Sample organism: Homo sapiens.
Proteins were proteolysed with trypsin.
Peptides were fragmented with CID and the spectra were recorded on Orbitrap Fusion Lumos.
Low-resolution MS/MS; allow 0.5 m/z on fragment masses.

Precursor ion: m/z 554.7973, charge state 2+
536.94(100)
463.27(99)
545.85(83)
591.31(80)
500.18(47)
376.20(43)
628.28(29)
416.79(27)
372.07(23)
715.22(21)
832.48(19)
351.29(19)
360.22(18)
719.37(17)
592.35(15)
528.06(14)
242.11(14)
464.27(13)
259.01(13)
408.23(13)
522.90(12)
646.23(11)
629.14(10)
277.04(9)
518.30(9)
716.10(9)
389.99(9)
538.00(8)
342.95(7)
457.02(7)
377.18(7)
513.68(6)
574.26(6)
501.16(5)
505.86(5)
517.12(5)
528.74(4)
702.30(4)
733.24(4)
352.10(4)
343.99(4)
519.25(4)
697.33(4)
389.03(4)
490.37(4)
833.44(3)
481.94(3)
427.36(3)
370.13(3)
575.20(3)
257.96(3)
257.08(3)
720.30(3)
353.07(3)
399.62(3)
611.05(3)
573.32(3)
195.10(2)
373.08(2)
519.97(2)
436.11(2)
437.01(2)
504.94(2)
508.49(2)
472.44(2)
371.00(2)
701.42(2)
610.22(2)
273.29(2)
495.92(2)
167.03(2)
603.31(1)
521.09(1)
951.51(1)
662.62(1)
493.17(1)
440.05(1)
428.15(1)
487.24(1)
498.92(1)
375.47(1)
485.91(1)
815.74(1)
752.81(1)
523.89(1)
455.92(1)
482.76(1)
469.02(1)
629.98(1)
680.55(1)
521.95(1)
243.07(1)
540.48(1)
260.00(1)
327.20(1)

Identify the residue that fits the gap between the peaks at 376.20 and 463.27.
The residue mass of serine (S) is 87.03, which matches the gap of 87.07.

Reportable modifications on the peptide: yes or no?
Yes, this peptide has oxidation on M2 and a TMT 6/10/11-plex tag on K7.

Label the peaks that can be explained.
376.20 (y1 +K(tmt)) | 463.27 (y2 +S) | 591.31 (y3 +Q) | 719.37 (y4 +Q) | 360.22 (y4++) | 832.48 (y5 +L) | 416.79 (y5++) | 277.04 (b2 +EM(ox)) | 389.99 (b3 +L) | 518.30 (b4 +Q) | 646.23 (b5 +Q) | 733.24 (b6 +S) | 573.32 (y3-H2O) | 574.26 (y3-NH3) | 702.30 (y4-NH3) | 351.29 (y4-H2O++) | 259.01 (b2-H2O) | 372.07 (b3-H2O) | 500.18 (b4-H2O) | 628.28 (b5-H2O) | 715.22 (b6-H2O) | 545.85 (p-H2O++) | 377.18 (y1 iso1) | 464.27 (y2 iso1) | 519.25 (b4 iso1) | 592.35 (y3 iso1) | 629.14 (b5-H2O iso1) | 716.10 (b6-H2O iso1) | 720.30 (y4 iso1) | 833.44 (y5 iso1)

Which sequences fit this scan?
{"EM(ox)LQQSK(tmt)": "very strong, 99%"}

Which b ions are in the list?
b2, b3, b4, b5 and b6.